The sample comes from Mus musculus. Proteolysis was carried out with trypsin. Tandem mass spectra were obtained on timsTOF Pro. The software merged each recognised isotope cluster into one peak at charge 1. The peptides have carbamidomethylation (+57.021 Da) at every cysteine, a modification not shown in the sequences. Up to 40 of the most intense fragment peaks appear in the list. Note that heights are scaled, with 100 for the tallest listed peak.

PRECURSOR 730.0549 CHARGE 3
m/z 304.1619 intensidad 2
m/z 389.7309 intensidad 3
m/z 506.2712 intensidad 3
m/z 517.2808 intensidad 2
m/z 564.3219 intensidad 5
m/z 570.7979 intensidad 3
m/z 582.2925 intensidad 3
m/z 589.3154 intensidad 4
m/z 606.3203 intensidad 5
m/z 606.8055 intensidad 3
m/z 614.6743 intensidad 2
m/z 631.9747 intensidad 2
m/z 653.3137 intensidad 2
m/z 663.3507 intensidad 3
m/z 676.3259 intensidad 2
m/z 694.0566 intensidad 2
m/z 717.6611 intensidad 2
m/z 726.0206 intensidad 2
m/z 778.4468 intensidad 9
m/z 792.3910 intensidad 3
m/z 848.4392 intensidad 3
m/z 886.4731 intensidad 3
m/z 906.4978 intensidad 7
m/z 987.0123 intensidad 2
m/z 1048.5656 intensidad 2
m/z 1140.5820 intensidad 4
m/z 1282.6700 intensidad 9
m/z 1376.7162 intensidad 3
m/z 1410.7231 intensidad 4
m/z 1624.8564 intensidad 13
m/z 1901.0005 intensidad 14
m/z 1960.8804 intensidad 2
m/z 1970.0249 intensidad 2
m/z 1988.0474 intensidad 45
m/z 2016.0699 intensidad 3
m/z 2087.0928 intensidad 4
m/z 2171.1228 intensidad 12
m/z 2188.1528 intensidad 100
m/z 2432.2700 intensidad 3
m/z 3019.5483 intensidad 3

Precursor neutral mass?
It is 2187.143 Da, since (m/z − 1.00728) × 3 gives that value.

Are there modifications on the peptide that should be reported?
Yes. On the peptide: hydroxyisobutyrylation on K14.

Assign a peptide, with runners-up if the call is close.
TVSPDRLELEAAQK(hib)FLER
Assignment confidence: 0.90
Close rivals: none close

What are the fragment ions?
[(304.1619, "y2"), (389.7309, "y5^2"), (506.2712, "b9^2"), (564.3219, "y4"), (570.7979, "b10^2"), (589.3154, "y9^2"), (606.3203, "b11^2"), (663.3507, "y16^3"), (778.4468, "y5"), (886.4731, "b15^2"), (906.4978, "y6"), (1048.5656, "y8"), (1140.5820, "b10"), (1282.6700, "b12"), (1410.7231, "b13"), (1624.8564, "b14"), (1901.0005, "y15"), (1970.0249, "y16-H2O"), (1988.0474, "y16"), (2087.0928, "y17"), (2188.1528, "precursor")]